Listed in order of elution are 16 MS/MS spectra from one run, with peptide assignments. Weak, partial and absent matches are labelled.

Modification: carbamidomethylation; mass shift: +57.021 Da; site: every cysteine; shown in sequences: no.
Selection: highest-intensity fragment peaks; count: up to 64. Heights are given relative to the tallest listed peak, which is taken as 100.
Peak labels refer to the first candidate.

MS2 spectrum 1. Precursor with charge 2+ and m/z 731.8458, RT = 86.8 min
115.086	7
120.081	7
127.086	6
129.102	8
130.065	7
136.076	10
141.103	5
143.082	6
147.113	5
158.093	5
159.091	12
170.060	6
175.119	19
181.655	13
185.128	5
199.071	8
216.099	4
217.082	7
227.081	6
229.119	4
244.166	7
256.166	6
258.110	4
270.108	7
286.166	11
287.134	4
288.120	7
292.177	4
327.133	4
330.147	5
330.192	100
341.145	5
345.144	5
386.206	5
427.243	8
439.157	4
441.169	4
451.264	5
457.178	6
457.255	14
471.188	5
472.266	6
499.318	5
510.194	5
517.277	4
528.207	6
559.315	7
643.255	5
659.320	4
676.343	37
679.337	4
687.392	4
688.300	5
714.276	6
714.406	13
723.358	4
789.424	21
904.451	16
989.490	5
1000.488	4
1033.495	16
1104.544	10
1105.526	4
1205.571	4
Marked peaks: {"y1 +R": 175.119, "y5": 676.343, "y6 +L": 789.424, "y7 +D": 904.451, "y8 +E": 1033.495, "y9 +A": 1104.544, "y10 +T": 1205.571, "b2 +AA": 143.082, "b3 +D": 258.110, "y1-NH3": 158.093, "y5-NH3": 659.320, "y6-H2O 2+": 386.206, "b4-H2O": 341.145, "a2": 115.086, "ADT-H2O internal": 270.108, "ADT internal": 288.120, "immonium F": 120.081}
Suggested sequence: AADTAEDLPEQFR (prob. 99%)

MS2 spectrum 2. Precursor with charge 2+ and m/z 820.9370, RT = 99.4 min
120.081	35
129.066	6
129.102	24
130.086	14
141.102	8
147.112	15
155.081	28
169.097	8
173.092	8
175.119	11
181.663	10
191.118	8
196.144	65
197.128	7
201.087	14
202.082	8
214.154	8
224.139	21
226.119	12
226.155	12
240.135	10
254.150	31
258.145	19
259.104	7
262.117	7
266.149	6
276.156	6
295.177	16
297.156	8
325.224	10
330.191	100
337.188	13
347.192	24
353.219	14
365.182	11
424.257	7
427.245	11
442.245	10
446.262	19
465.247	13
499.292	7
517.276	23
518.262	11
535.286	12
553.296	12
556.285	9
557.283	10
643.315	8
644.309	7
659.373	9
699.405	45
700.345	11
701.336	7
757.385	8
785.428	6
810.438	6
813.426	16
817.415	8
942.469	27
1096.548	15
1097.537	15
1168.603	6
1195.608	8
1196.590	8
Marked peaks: {"y1 +K": 147.112, "y2 +E": 276.156, "y3 +A": 347.192, "y4 +V": 446.262, "y7 +PGV": 699.405, "y8 +E(-h2o)": 810.438, "b9": 942.469, "b11 +PG": 1096.548, "b12 +V": 1195.608, "y1-H2O": 129.102, "y1-NH3": 130.086, "y2-H2O": 258.145, "b2-H2O": 224.139, "b3-H2O": 295.177, "b4-H2O": 442.245, "b5-H2O": 556.285, "b6-H2O": 643.315, "b6-NH3": 644.309, "b7-H2O": 700.345, "b8-H2O": 813.426, "a2": 214.154, "PGV internal": 254.150, "NSG internal": 259.104, "PGVV internal": 353.219, "E(-h2o)PGV internal": 365.182, "PGVVA internal": 424.257, "PGVVAE internal": 553.296, "immonium F": 120.081}
Suggested sequence: QIAFNSGLE(-h2o)PGVVAEK (prob. 90%)

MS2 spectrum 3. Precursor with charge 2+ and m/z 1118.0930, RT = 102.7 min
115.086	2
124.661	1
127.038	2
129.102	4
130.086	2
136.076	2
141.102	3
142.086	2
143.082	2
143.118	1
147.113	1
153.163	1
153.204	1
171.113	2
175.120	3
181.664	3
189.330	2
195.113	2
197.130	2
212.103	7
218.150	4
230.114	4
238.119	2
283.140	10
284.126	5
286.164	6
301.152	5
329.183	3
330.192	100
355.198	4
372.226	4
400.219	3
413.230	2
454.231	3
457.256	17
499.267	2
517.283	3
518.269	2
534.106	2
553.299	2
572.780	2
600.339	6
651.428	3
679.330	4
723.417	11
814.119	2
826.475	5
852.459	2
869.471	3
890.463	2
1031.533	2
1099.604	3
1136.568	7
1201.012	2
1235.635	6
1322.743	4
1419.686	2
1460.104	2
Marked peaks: {"y1 +K": 147.113, "y2 +A": 218.150, "y6": 600.339, "y13": 1322.743, "b2 +AA": 143.082, "b3 +S": 230.114, "b4 +A": 301.152, "b5 +V": 400.219, "y1-H2O": 129.102, "y1-NH3": 130.086, "b3-H2O": 212.103, "b4-H2O": 283.140, "a2": 115.086, "a5": 372.226}
Suggested sequence: AASAVVSGGPDIRPALGDPADVAK via the M+1 peak (prob. 90%)

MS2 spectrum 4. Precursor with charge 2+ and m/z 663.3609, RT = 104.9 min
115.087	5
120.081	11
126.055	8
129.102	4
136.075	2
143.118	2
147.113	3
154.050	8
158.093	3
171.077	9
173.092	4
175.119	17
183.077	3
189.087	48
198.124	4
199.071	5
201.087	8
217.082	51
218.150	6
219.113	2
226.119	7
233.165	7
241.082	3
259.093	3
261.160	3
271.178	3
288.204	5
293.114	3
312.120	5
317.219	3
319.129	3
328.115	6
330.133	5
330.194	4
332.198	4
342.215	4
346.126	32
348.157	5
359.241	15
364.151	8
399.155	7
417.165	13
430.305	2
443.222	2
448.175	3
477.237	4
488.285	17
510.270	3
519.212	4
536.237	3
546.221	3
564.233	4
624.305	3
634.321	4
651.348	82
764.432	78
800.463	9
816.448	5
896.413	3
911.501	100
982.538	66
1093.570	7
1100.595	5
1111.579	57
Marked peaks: {"y1 +K": 147.113, "y2 +A": 218.150, "y3 +V": 317.219, "y4 +L": 430.305, "y8": 816.448, "y12": 1100.595, "b2 +PQ": 226.119, "b6": 510.270, "b10": 896.413, "y1-H2O": 129.102, "a2": 198.124}
Suggested sequence: PQGGAVGVDDLVAK (prob. 25%)

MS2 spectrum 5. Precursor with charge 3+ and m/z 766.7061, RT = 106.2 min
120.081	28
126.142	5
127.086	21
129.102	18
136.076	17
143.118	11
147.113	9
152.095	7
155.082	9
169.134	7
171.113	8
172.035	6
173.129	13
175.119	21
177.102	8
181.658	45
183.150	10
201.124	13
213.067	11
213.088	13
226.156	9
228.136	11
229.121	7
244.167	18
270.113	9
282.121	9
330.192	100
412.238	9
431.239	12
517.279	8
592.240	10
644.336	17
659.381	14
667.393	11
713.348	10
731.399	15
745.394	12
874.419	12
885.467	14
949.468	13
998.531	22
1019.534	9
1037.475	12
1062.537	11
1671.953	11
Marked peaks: {"y1 +K": 147.113, "y2 +P": 244.167, "y8": 644.336, "y9 +T": 745.394, "y10 +E": 874.419, "y11 +Y": 1037.475, "b4": 431.239, "y1-H2O": 129.102, "y2-H2O": 226.156, "immonium Y": 136.076}
Suggested sequence: MLSVVPLMAGGGM(ox)YETGAGGSAPK via the M+1 peak (prob. 45%) or MLSVVPLM(ox)AGGGMYETGAGGSAPK via the M+1 peak (prob. 40%)

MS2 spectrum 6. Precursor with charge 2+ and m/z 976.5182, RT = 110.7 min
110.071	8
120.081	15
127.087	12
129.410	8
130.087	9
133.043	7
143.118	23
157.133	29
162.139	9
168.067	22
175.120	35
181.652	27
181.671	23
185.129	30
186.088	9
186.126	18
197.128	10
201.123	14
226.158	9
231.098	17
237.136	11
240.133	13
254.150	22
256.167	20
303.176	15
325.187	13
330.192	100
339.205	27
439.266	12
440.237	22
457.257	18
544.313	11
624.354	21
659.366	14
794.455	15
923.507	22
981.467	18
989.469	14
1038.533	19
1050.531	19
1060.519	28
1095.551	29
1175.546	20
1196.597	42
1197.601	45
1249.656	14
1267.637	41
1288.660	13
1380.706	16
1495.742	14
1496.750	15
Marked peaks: {"y1 +R": 175.120, "y2 +Q": 303.176, "y3 +H": 440.237, "y5 +AI": 624.354, "y7 +AV": 794.455, "y8 +E": 923.507, "y9 +D": 1038.533, "y10 +G": 1095.551, "y11 +T": 1196.597, "y12 +A": 1267.637, "y13 +L": 1380.706, "y14 +D": 1495.742, "b2 +AL": 185.129, "b3 +A": 256.167, "b4-H2O": 339.205, "a2": 157.133, "immonium H": 110.071, "y11 M+1": 1197.601, "y14 M+1": 1496.750}
Suggested sequence: ALATVDLATGDEAVAIHQR via the M+1 peak (prob. 99%)

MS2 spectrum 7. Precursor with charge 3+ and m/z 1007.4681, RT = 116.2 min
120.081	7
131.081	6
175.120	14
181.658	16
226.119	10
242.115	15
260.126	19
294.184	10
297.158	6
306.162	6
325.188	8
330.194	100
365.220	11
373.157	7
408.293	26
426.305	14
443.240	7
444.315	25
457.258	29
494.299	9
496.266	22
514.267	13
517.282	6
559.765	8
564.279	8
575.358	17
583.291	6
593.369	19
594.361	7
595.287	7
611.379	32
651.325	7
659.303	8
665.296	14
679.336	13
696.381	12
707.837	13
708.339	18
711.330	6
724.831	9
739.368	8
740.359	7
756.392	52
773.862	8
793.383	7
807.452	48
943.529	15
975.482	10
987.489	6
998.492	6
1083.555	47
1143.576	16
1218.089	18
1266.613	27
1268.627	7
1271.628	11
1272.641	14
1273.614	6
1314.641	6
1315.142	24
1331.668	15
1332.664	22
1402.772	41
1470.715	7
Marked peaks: {"y1 +R": 175.120, "y8": 756.392, "y11 +PMV": 1083.555, "y13 +GM": 1271.628, "y16 +GAA": 1470.715, "y29 2+": 1314.641, "b3 +SAT": 260.126, "y8-NH3": 739.368, "b3-H2O": 242.115, "b4-H2O": 373.157, "a2": 131.081, "y13 M+1": 1272.641, "y29 2+ M+1": 1315.142}
Suggested sequence: SATMPPPGGASPASAHMGAAGMPMVPPGAMGAR via the M+2 peak (prob. 60%)

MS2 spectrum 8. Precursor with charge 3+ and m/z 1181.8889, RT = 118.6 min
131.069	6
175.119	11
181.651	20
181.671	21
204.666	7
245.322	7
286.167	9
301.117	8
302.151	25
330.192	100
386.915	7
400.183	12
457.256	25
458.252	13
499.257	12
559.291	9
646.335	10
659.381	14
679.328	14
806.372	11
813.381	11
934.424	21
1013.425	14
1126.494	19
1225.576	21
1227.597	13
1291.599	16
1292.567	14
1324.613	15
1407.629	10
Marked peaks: {"y2 +PW": 302.151, "y3 +R": 458.252, "y4 +T": 559.291, "y5 +S": 646.335, "y6 +C": 806.372, "y7 +Q": 934.424, "y12": 1291.599, "b8": 1013.425, "b9 +I": 1126.494, "b10 +V": 1225.576, "b11 +V": 1324.613, "DGQ internal": 301.117, "VDGQ internal": 400.183}
Suggested sequence: VNPEFHCEIVVDGQVVVSQDGGSGVQCSTRPW via the M+1 peak (prob. 90%)

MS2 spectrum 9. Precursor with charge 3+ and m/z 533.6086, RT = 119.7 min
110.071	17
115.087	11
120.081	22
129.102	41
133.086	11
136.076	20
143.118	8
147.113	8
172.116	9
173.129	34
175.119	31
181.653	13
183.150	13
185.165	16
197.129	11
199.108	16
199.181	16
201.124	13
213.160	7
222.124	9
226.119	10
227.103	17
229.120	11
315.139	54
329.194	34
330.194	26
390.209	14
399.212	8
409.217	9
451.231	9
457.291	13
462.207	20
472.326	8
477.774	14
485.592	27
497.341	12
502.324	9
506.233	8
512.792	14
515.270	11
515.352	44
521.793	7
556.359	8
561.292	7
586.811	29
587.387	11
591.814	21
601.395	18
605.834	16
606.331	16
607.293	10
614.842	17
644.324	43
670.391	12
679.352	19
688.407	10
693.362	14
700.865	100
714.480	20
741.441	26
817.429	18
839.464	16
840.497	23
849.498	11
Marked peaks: {"y1 +R": 175.119, "y3 +PG": 329.194, "y4 +K": 457.291, "y5 +V": 556.359, "y6 +N": 670.391, "y7 +A": 741.441, "y8 +V": 840.497, "y9 2+ +W(ox)": 521.793, "y10 2+ +W": 614.842, "y11 2+ +E": 679.352, "y12 3+ +P": 485.592, "y10-NH3 2+": 606.331}
Suggested sequence: GSPEWW(ox)VANVKPGR (prob. 70%) or GSPEW(ox)WVANVKPGR (prob. 5%)

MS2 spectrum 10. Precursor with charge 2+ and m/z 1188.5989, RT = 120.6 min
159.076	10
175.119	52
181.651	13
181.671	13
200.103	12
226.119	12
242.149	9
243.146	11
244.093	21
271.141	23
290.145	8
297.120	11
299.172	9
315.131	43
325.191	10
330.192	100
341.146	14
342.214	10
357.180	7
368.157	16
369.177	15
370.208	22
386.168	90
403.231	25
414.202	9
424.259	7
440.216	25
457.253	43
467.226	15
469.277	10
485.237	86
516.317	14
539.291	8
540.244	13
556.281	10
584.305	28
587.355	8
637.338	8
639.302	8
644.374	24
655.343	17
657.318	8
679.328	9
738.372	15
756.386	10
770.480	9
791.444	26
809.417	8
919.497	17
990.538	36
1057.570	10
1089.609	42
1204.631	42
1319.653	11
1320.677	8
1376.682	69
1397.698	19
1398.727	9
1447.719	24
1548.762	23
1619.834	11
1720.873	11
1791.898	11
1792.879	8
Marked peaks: {"y1 +R": 175.119, "y2 +D": 290.145, "y3 +L": 403.231, "y4 +I": 516.317, "y5 +A": 587.355, "y6 +G": 644.374, "y7 +F": 791.444, "y8 +Q": 919.497, "y9 +A": 990.538, "y10 +V": 1089.609, "y11 +D": 1204.631, "y12 +D": 1319.653, "y13 +G": 1376.682, "y14 +A": 1447.719, "y15 +T": 1548.762, "y17 +TA": 1720.873, "y18 +A": 1791.898, "b3 +DAG": 244.093, "b4 +A": 315.131, "b5 +A": 386.168, "b6 +V": 485.237, "b7 +V": 584.305, "b8 +A": 655.343, "b9 +T": 756.386, "b4-H2O": 297.120, "b5-H2O": 368.157, "b6-H2O": 467.226, "b8-H2O": 637.338, "b9-H2O": 738.372, "b10-H2O": 809.417, "a2": 159.076, "AQ internal": 200.103, "AAV internal": 242.149, "AGAA internal": 271.141, "VAQ internal": 299.172, "DVAQ internal": 414.202}
Suggested sequence: DAGAAVVATATAGDDVAQFGAILDR via the M+1 peak (prob. 99%)

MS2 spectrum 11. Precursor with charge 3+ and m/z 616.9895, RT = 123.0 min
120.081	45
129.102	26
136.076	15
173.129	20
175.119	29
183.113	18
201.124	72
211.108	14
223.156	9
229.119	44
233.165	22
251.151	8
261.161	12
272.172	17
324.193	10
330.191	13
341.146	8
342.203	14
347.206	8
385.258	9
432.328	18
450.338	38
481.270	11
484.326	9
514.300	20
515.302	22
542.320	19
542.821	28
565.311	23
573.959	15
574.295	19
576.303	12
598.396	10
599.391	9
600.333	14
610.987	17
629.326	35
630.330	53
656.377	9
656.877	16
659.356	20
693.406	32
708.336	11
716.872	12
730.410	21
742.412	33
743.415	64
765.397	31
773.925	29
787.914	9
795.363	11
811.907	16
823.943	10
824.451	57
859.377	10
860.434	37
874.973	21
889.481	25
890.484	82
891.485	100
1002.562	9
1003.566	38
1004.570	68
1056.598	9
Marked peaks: {"y1 +R": 175.119, "y4 +QYV": 565.311, "y5 +K": 693.406, "y5 2+": 347.206, "y9 2+": 576.303, "y14 2+": 811.907, "y15 2+ +P": 860.434, "y15 3+": 573.959, "prec-NH3 3+": 610.987, "immonium Y": 136.076, "y15 3+ M+1": 574.295}
Suggested sequence: KPGADLDEDTIKQYVR via the M+1 peak (prob. 85%)

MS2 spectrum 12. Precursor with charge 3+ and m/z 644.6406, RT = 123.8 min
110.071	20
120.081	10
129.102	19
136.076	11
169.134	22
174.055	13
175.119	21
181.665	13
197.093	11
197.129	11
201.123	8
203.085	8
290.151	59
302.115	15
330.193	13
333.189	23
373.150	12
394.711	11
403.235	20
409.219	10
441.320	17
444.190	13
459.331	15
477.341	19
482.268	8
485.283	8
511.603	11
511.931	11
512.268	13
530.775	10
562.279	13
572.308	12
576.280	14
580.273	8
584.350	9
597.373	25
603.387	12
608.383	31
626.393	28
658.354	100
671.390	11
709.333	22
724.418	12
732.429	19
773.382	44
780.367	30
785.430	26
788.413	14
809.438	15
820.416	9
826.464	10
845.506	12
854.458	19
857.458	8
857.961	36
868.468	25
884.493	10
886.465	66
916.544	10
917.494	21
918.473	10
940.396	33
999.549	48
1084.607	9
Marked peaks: {"y1 +R": 175.119, "y3 +AY": 409.219, "y7": 709.333, "y8 +A": 780.367, "y9 +C": 940.396, "b5": 597.373, "b7 +PC": 854.458, "b9 2+ +HC": 576.280, "b2-NH3 2+": 120.081, "a7": 826.464, "immonium H": 110.071, "immonium Y": 136.076}
Suggested sequence: VRIEVPCHCAGAGDAYR via the M+1 peak (prob. 90%)

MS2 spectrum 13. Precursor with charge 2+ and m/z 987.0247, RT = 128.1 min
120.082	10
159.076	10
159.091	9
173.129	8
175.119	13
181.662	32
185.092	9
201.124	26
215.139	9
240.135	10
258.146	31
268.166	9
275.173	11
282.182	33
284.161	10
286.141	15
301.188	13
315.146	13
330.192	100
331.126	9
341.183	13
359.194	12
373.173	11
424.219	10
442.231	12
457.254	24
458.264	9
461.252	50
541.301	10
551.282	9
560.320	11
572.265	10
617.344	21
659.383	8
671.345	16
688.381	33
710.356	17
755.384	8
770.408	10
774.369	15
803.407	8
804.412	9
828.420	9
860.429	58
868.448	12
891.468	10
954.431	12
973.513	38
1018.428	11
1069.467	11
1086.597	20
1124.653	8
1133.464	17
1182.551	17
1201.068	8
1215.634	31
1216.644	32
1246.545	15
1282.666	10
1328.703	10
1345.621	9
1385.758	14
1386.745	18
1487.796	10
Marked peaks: {"y2 +QK": 275.173, "y3 +W": 461.252, "y4 +V": 560.320, "y5 +G": 617.344, "y6 +A": 688.381, "y7 +D": 803.407, "y8 +G": 860.429, "y9 +L": 973.513, "y10 +L": 1086.597, "y11 +E": 1215.634, "y13 +GI": 1385.758, "b2 +LS": 201.124, "y2-NH3": 258.146, "y16-NH3 2+": 828.420, "b3-H2O": 282.182, "b9-H2O": 868.448, "a2": 173.129, "TG internal": 159.076, "VAD internal": 286.141, "WQ internal": 315.146, "SVAD internal": 373.173, "immonium W": 159.091, "y7 M+1": 804.412, "y11 M+1": 1216.644}
Suggested sequence: LSVADTGIELLGDAGVWQK via the M+1 peak (prob. 99%)

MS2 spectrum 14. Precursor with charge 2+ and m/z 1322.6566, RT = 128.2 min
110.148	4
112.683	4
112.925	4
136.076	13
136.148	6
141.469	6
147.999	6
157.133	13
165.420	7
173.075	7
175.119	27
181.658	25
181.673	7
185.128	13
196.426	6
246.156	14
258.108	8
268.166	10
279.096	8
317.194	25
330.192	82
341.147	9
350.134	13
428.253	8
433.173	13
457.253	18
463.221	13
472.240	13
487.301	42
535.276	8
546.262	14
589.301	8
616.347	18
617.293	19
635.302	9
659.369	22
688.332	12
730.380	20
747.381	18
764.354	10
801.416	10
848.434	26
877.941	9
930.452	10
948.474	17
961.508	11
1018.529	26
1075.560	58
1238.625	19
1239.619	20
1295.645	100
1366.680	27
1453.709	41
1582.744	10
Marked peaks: {"y1 +R": 175.119, "y2 +A": 246.156, "y3 +A": 317.194, "y5 +GI": 487.301, "y6 +E": 616.347, "y7 +M": 747.381, "y8 +T": 848.434, "y9 +L": 961.508, "y10 +G": 1018.529, "y11 +G": 1075.560, "y12 +Y": 1238.625, "y13 +G": 1295.645, "y14 +A": 1366.680, "y15 +S": 1453.709, "y16 +E": 1582.744, "b2 +AL": 185.128, "b4 +YD": 463.221, "b6 +AT": 635.302, "b9 +LAE": 948.474, "b6-H2O": 617.293, "b7-H2O": 730.380, "b8-H2O": 801.416, "b9-H2O": 930.452, "a2": 157.133, "YD internal": 279.096, "YDA internal": 350.134, "immonium Y": 136.076, "y12 M+1": 1239.619}
Suggested sequence: ALYDATLAELESAGYGGLTMEGIAAR via the M+1 peak (prob. 99%)

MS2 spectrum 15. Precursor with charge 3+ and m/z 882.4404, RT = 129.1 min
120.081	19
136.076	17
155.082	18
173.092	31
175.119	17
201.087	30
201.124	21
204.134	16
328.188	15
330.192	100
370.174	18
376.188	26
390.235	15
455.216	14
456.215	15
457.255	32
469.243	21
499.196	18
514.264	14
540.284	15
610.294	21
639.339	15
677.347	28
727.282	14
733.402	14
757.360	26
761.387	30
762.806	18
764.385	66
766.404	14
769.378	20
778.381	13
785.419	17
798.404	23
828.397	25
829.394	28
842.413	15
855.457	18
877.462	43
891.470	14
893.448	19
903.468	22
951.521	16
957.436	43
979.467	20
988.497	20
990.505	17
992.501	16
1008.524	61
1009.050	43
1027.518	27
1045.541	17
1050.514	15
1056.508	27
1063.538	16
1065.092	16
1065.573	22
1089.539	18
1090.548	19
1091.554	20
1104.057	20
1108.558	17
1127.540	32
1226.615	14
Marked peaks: {"y5": 610.294, "y6 +F": 757.360, "y7 +A": 828.397, "y8 +E": 957.436, "y9 +V": 1056.508, "y10 +A": 1127.540, "y11 +V": 1226.615, "y15 2+": 798.404, "b3 +LFD": 376.188, "b7": 778.381, "b8 +L": 891.470, "y3-NH3 2+": 173.092, "y6-H2O 2+": 370.174, "PGSQV internal": 469.243, "PGSQVA internal": 540.284, "immonium F": 120.081, "y7 M+1": 829.394}
Suggested sequence: LFDMVTALSAPGSQVAVEAFTM(ox)NTK via the M+1 peak (prob. 90%)

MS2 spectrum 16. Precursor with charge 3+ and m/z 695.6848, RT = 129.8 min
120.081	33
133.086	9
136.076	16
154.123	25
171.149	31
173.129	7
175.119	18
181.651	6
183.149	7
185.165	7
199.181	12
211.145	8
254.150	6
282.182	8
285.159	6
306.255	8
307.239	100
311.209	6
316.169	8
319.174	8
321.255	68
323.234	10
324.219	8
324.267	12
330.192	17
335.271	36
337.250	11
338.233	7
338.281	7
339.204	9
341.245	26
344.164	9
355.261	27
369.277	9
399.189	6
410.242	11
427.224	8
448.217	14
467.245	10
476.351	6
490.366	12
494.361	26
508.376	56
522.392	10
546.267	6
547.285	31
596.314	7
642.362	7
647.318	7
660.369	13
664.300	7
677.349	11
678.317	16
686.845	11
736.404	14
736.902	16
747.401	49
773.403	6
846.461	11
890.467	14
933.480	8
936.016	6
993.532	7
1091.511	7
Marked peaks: {"y1 +R": 175.119, "y3 +SG": 319.174, "y4 +E": 448.217, "y5 +V": 547.285, "y6 +L": 660.369, "y7 +S": 747.401, "y8 +V": 846.461, "y9 +F": 993.532, "b5": 546.267, "b6 +T": 647.318, "b10": 1091.511, "y6-H2O": 642.362, "y11-H2O 2+": 596.314, "immonium F": 120.081}
Suggested sequence: AAFQQTIDSEFVSLVESGR via the M+1 peak (prob. 99%)

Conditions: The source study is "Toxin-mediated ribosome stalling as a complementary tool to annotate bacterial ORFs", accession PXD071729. Sample from Mycobacterium tuberculosis H37Rv. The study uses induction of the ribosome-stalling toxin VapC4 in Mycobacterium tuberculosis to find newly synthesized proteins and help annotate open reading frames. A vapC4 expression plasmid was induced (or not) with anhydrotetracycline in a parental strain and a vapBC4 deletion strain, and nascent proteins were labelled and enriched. Proteins were digested with trypsin. Data acquired on Orbitrap Eclipse.